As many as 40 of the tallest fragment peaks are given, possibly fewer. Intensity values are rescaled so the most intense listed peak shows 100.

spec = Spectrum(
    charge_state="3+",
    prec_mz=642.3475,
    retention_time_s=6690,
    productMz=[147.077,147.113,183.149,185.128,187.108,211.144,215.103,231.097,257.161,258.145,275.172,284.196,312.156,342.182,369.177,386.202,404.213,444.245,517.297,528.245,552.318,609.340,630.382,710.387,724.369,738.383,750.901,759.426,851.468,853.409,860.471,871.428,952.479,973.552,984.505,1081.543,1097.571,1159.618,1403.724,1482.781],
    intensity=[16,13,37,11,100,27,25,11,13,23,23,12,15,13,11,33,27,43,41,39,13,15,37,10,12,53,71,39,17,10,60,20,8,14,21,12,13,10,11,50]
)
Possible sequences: {"DVPLPPFGQ(+0.98)LTEIIEQK": 0.95}
Mods: deamidation on Q9
Elemental formula: C89H141N19O28
Intensity explained: 74%
Cleavages seen: 12 of 16
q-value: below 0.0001
From protein: Amidase domain-containing protein (SMACR_07005, A0A8S8ZT19)
Location: 398-414
Species: Sordaria macrospora
Precursor neutral mass: 1924.021 Da
Ion assignments: y1+ = 147.11; y2+ = 275.17; y3+ = 404.21; y4+ = 517.30; y5+ = 630.38; y6+ = 759.43; y7+ = 860.47; y8+ = 973.55; y10+ = 1159.62; y13++ = 750.90; b2+ = 215.10; b3+ = 312.16; b9+ = 952.48; y2-H2O+ = 257.16; y2-NH3+ = 258.15; y3-H2O+ = 386.20; y13-H2O+ = 1482.78; a2+ = 187.11; internal-PL-CO = 183.15; internal-PL = 211.14; internal-TE = 231.10; internal-PPF = 342.18; internal-PPFGQ(+0.98) = 528.25; internal-PLPPF = 552.32; internal-PLPPFG = 609.34

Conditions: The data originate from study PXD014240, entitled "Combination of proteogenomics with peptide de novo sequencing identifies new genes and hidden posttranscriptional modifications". Source species: Sordaria macrospora. Proteins were digested with trypsin.